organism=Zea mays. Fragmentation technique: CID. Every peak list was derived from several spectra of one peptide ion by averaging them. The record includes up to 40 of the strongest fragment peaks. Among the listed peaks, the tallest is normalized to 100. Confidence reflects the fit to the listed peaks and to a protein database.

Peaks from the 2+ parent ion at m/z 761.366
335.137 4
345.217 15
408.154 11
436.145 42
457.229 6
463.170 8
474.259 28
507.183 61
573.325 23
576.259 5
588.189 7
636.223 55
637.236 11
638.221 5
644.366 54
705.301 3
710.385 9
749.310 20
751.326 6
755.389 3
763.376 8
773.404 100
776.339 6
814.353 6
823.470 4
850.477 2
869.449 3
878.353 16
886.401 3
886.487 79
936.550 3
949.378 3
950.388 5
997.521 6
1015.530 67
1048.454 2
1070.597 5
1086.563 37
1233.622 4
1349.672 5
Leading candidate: [Acetyl]-MDFAELEAVEGLR (confidence 0.99)
Mods: acetylation on the N-terminus | Share of listed intensity explained: 88% | Order taken from the database: M1-D2, G11-R13
Explained peaks:
335.137 4 unassigned
345.217 15 y3
408.154 11 a3
436.145 42 b3
457.229 6 y4-NH3
463.170 8 internal DFAE
474.259 28 y4
507.183 61 b4
573.325 23 y5
576.259 5 unassigned
588.189 7 unassigned
636.223 55 b5
637.236 11 b5 isotope
638.221 5 unassigned
644.366 54 y6
705.301 3 unassigned
710.385 9 unassigned
749.310 20 b6
751.326 6 unassigned
755.389 3 y7-H2O
763.376 8 unassigned
773.404 100 y7
776.339 6 unassigned
814.353 6 unassigned
823.470 4 unassigned
850.477 2 unassigned
869.449 3 y8-NH3
878.353 16 b7
886.401 3 unassigned
886.487 79 y8
936.550 3 unassigned
949.378 3 b8
950.388 5 unassigned
997.521 6 y9-H2O
1015.530 67 y9
1048.454 2 b9
1070.597 5 unassigned
1086.563 37 y10
1233.622 4 y11
1349.672 5 unassigned